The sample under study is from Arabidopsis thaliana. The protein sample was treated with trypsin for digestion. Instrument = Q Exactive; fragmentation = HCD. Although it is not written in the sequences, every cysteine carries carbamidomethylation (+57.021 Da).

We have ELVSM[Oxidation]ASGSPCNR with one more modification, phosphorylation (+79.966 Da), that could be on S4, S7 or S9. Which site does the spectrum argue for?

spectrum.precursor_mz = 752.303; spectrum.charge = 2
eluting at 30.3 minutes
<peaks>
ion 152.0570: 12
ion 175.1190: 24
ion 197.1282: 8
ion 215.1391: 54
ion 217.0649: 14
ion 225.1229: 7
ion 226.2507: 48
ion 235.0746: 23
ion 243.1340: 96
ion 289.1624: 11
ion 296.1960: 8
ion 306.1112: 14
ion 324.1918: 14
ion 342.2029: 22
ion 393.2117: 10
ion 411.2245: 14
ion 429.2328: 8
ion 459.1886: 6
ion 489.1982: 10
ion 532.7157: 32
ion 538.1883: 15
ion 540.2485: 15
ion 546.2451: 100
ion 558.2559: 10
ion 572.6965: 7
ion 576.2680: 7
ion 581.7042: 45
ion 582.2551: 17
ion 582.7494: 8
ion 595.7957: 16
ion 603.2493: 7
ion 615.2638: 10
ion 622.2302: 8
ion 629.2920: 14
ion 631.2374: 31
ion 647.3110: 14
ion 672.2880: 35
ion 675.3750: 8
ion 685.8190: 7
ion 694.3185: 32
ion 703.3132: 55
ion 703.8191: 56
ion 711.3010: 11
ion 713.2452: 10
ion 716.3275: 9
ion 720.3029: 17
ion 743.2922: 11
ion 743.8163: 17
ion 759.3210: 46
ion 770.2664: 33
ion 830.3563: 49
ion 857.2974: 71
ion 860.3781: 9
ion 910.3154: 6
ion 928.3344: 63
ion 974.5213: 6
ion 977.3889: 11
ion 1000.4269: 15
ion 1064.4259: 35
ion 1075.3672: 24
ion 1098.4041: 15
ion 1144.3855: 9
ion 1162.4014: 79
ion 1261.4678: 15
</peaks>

Assigned site S9: ELVSM[Oxidation]ASGS[Phospho]PCNR. Ion evidence (y5 at 713.2452 and y6 at 770.2664) fits S9, not S7. Modification at S9 explains y6 at 770.2664, y7 at 857.2974 and y8 at 928.3344; modification at S4 does not.

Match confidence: 99%
Assigned peaks: 175.12 (y1), 215.14 (a2), 217.06 (int(SM[Oxidation]-H2O)), 225.12 (b2-H2O), 235.07 (int(SM[Oxidation])), 243.13 (b2), 289.16 (y2), 306.11 (int(SM[Oxidation]A)), 324.19 (b3-H2O), 342.20 (b3), 411.22 (b4-H2O), 429.23 (b4), 489.20 (y9-H3PO4(2+)), 532.72 (y10-H3PO4(2+)), 538.19 (y9(2+)), 546.25 (y4), 558.26 (b5-H2O), 572.70 (y10-H2O(2+)), 576.27 (b5), 581.70 (y10(2+)), 582.26 (y11-H3PO4(2+)), 615.26 (y5-H3PO4), 622.23 (y11-H2O(2+)), 629.29 (b6-H2O), 631.24 (y11(2+)), 647.31 (b6), 672.29 (y6-H3PO4), 703.31 (prec-H3PO4(2+)), 703.82 (prec-H3PO4(2+) M+1), 713.25 (y5), 716.33 (b7-H2O), 720.30 (prec-CH4SO(2+)), 743.29 (prec-H2O(2+)), 759.32 (y7-H3PO4), 770.27 (y6), 830.36 (y8-H3PO4), 857.30 (y7), 860.38 (b9-H3PO4), 910.32 (y8-H2O), 928.33 (y8), 977.39 (y9-H3PO4), 1064.43 (y10-H3PO4), 1075.37 (y9), 1098.40 (y10-CH4SO), 1144.39 (y10-H2O), 1162.40 (y10), 1261.47 (y11)